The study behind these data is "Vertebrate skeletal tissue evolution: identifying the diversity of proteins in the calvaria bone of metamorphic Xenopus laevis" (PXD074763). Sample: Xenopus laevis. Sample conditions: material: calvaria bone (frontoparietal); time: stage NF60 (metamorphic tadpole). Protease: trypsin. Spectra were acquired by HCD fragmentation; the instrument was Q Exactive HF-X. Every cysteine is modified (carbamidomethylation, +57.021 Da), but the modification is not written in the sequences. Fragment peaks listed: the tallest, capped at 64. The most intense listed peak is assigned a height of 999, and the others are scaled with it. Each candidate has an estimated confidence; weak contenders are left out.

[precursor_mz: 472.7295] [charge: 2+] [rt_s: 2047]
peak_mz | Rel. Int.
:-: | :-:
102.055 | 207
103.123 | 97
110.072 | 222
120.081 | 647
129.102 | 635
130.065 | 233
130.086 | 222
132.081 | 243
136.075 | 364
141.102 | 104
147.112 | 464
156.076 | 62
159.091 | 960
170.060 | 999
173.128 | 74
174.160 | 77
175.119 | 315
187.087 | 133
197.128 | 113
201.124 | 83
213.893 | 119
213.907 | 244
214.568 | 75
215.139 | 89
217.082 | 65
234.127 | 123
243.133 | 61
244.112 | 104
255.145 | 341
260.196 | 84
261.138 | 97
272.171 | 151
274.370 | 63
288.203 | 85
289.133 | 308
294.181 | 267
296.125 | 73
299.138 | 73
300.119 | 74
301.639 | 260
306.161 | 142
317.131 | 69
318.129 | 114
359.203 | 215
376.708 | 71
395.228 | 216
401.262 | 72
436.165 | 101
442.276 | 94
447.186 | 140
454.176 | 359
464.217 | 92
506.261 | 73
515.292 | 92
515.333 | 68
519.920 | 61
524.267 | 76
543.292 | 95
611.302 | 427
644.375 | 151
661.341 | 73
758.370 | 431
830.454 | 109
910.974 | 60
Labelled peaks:
147.112 y1
294.181 y2
395.228 y3
524.267 y4
611.302 y5
758.370 y6
129.102 y1-18
130.086 y1-17
506.261 y4-18
464.217 precursor-17^2
300.119 internal SET-18
318.129 internal SET
102.055 imm E
120.081 imm F
159.091 imm W
Best match: WFSETFK - 99%
Formula: C47H61N9O12
Precursor error: +0.5 ppm
Explained intensity: 40%
Bond coverage: 6 of 6
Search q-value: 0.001
Termini: one end was not made by the enzyme